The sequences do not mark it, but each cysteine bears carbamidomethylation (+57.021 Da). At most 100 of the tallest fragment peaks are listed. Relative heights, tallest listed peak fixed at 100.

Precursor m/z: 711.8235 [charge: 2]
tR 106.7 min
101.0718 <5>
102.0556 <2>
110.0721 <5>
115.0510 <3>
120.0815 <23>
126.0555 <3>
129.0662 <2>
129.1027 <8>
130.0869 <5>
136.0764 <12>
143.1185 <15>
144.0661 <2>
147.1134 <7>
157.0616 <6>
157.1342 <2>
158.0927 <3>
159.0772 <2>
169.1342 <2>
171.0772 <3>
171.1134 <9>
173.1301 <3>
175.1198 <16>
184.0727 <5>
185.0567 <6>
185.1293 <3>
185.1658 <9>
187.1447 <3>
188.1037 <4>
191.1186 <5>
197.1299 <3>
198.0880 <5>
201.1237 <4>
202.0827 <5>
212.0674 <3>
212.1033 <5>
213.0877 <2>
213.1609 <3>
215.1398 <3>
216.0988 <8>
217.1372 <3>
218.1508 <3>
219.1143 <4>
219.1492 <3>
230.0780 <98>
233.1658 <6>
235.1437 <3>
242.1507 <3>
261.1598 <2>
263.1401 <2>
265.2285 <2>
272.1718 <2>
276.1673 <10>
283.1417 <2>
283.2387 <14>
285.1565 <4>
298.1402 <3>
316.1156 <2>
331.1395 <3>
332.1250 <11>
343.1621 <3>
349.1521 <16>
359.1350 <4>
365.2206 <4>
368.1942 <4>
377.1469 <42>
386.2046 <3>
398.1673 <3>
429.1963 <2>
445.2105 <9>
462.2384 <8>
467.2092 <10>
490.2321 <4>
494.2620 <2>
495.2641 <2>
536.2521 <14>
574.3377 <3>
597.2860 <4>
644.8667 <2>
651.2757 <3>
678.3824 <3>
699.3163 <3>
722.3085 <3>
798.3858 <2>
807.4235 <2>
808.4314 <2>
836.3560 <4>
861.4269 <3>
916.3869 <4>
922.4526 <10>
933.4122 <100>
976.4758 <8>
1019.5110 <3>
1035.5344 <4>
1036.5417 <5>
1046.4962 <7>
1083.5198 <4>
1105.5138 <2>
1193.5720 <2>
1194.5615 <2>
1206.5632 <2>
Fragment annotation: Imm-E 102.0556 | Imm-F 120.0815 | y1-NH3 158.0927 | y1 175.1198 | a2 202.0827 | b2-H2O 212.0674 | internal-PN 212.1033 | b2 230.0780 | internal-FL-CO 233.1658 | internal-FL 261.1598 | y2 276.1673 | internal-PNA 283.1417 | a3 349.1521 | b3-H2O 359.1350 | b3 377.1469 | internal-PNAD 398.1673 | a4 462.2384 | y8^2 467.2092 | b4 490.2321 | y4 536.2521 | y10^2 597.2860 | y5 651.2757 | y6 722.3085 | y7 836.3560 | y8-NH3 916.3869 | y8 933.4122 | y9 1046.4962 | y10 1193.5720
Peptide call: NN(deam)FLPNADMETR - 60%; or N(deam)NFLPNADMETR - 40%
Same sequence; the site is what is uncertain.
From protein: Ubiquitin carboxyl-terminal hydrolase 9X (USP9X, Q93008)
Neutral mass: 1421.632 Da

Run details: Taxonomy: Homo sapiens. The sample: method: Q Exactive, LC-MS/MS. Protease used: trypsin. Method used for fragmentation: HCD.